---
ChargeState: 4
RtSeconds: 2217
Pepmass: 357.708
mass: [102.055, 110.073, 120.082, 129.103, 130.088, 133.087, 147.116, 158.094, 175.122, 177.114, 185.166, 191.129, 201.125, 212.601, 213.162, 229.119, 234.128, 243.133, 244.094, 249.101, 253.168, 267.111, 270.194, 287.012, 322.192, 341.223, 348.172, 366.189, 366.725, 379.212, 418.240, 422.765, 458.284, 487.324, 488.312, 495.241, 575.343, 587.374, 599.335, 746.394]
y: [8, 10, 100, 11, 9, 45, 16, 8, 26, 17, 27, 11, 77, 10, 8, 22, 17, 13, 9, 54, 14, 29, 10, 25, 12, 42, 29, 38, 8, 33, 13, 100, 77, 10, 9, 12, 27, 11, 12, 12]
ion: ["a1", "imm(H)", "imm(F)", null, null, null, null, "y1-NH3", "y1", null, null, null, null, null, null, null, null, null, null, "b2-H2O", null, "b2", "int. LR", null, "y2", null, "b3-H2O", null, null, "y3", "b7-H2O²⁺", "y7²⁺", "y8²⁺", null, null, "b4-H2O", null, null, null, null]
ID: EHVFALRPVGFR
Estimated confidence: 0.99
Other candidates: none
Molecular formula: C67H102N20O15; Theoretical neutral mass: 1426.7834 Da; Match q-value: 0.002; Source protein: Integrin beta-5 (ITGB5, P18084); Location: 439-450; Species: Homo sapiens; Measured neutral mass: 1426.803 Da; Peptide ends: one end was not made by the enzyme

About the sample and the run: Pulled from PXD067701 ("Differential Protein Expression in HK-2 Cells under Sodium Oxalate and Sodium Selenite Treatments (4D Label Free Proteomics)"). The analysed material came from Homo sapiens. The sample: strain: HK-2; material: cells; treatment: sodium oxalate. Peptides were generated by digestion with trypsin. Fragmentation: HCD; instrument: Q Exactive.